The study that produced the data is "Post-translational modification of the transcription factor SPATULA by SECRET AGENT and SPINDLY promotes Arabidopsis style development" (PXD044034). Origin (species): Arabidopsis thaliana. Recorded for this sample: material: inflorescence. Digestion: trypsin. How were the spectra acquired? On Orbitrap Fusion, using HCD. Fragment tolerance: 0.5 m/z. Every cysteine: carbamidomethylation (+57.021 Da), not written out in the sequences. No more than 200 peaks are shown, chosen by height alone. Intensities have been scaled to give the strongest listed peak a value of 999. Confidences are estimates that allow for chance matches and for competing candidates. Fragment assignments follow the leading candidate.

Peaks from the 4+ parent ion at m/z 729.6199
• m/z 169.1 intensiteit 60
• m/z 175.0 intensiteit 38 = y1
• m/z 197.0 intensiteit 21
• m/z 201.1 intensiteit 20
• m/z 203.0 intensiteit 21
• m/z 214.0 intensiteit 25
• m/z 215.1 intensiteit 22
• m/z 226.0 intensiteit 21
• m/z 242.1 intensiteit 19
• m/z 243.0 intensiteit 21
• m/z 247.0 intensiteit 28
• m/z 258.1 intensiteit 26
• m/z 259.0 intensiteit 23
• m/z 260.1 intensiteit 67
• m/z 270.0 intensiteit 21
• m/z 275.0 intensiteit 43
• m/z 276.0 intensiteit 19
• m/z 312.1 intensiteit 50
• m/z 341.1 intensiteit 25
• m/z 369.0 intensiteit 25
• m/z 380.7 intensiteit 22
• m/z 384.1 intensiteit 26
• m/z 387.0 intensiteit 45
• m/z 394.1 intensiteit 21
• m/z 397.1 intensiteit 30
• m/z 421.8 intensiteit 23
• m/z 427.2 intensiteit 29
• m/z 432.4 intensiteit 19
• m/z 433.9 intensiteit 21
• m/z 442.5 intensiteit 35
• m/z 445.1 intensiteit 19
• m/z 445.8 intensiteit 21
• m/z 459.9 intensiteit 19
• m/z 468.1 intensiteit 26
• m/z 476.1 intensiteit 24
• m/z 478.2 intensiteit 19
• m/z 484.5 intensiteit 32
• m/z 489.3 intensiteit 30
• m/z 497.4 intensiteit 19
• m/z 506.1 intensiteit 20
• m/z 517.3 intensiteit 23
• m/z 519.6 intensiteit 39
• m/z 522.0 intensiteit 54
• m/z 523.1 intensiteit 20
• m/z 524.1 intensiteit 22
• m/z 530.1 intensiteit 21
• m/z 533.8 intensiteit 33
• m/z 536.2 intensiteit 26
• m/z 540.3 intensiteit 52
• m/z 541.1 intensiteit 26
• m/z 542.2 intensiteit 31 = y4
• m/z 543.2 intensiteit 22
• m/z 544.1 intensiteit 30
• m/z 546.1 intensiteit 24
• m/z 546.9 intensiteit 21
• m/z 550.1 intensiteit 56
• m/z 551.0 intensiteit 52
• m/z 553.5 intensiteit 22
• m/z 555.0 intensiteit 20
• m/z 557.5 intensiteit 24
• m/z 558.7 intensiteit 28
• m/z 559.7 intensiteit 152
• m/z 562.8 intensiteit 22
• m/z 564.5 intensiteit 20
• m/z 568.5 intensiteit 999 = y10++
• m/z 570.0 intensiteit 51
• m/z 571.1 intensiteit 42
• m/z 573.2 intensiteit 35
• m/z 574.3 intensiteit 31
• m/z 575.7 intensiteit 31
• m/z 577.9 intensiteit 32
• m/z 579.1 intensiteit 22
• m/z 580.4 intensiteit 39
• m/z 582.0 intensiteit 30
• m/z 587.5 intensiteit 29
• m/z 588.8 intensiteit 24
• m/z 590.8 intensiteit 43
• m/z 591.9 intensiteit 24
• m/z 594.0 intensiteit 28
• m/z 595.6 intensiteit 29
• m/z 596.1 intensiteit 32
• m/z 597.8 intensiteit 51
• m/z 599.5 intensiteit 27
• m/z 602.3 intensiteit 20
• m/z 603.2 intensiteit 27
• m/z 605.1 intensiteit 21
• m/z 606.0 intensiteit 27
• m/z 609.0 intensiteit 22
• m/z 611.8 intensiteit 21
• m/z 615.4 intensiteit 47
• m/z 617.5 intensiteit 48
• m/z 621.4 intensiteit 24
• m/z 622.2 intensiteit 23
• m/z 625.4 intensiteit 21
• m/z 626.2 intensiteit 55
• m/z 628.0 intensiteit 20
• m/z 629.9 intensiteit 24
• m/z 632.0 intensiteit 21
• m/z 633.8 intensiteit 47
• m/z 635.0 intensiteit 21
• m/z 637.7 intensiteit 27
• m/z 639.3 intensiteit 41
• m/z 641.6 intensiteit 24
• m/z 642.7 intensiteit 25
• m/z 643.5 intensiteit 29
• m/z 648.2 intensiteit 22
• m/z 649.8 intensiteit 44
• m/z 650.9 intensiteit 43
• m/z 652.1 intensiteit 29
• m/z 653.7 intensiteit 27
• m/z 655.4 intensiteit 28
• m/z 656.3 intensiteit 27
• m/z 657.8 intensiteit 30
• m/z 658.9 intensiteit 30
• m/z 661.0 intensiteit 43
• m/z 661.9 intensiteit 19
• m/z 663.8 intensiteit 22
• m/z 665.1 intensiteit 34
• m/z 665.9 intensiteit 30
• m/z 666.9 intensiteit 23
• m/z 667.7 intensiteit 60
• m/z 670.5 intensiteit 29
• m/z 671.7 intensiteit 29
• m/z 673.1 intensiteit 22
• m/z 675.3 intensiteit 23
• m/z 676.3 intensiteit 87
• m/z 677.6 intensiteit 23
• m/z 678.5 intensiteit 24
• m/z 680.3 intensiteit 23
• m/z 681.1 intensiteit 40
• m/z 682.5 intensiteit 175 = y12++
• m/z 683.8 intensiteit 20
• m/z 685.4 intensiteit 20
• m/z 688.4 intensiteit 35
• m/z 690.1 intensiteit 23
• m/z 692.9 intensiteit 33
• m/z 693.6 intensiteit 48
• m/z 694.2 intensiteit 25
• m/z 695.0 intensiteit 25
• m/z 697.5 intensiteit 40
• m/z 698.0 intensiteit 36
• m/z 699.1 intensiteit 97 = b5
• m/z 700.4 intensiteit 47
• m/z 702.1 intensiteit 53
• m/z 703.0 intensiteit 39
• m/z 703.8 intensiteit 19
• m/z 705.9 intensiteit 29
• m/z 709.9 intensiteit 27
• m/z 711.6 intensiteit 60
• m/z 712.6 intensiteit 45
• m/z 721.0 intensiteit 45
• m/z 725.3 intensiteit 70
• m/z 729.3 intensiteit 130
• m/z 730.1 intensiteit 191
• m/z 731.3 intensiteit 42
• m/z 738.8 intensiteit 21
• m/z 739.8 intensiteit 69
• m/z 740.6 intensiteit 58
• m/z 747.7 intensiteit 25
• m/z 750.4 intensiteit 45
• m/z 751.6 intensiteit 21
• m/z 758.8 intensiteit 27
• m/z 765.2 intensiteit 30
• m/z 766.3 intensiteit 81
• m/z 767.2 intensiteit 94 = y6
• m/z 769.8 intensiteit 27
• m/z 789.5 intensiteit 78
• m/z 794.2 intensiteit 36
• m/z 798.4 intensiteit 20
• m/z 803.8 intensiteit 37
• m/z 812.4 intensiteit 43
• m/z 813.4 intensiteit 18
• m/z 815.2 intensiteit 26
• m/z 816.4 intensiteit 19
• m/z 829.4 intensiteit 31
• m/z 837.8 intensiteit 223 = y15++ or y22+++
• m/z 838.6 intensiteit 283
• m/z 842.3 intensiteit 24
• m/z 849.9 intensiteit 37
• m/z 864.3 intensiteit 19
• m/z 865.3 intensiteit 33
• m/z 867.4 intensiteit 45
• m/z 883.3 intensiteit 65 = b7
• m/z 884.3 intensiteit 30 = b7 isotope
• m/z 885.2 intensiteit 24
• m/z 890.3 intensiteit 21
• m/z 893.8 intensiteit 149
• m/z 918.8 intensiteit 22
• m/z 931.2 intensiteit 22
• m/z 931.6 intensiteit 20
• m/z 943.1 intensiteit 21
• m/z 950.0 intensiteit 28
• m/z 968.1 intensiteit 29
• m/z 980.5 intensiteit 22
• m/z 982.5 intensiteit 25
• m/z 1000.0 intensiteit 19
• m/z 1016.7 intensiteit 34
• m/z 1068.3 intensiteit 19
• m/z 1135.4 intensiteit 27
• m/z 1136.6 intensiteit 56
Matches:
1. EM(ox)QYMIAVMQPVDIDPATVPKPNRR: 0.55
2. EMQYM(ox)IAVMQPVDIDPATVPKPNRR: 0.40
Too few site-determining ions to place the modification firmly.
Observed mass: 2914.450 Da